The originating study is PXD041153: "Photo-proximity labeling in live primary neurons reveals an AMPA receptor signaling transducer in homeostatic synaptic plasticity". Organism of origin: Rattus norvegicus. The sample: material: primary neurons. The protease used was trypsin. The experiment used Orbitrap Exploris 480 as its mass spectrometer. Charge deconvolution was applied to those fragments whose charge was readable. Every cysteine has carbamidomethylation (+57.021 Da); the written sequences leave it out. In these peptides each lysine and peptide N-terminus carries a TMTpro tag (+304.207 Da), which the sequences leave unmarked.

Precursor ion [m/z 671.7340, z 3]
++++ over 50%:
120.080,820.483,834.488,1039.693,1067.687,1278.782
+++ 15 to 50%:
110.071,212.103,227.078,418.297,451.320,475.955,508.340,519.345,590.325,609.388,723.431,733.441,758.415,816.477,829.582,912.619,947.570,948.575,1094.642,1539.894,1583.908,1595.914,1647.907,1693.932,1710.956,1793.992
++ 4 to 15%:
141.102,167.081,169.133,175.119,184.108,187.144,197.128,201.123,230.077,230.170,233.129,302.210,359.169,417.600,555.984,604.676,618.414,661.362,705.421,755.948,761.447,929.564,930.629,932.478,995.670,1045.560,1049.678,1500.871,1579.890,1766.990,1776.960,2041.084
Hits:
1) LTVDTIFVPNTGK (confident)
Calculated monoisotopic mass: 2012.1803 Da
Mass error: -0.1 ppm
Explained intensity: 37%
Bonds covered: 12 of 12
Taxon: Rattus norvegicus
Neutral mass: 2012.180 Da
Interpreted peaks: 120.080 -> F immonium; 418.297 -> b1; 451.320 -> y1; 508.340 -> y2; 519.345 -> b2; 609.388 -> y3; 618.414 -> b3; 705.421 -> y4-H2O; 723.431 -> y4; 733.441 -> b4; 816.477 -> b5-H2O; 820.483 -> y5; 834.488 -> b5; 929.564 -> b6-H2O; 947.570 -> b6; 1094.642 -> b7